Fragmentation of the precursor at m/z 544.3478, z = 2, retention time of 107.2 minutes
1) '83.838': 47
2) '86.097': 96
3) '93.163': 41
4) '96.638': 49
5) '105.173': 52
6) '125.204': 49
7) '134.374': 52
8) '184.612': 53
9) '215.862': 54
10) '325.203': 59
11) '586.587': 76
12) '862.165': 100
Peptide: RPALHRPIK (low, 60%)
Measured neutral mass: 1086.681 Da
Peak assignments: {"imm L/I": 86.097, "b(3)": 325.203}

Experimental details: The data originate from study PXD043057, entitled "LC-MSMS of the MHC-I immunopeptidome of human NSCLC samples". The sample was obtained from Homo sapiens. Conditions of this sample: material: lung tumor tissue; clinical group: non-small cell lung carcinoma; extract: MHC class I immunoprecipitation (W6/32), eluted peptides. Keep in mind that nobody digested this sample with a protease before measuring it. These spectra were measured on orbitrap.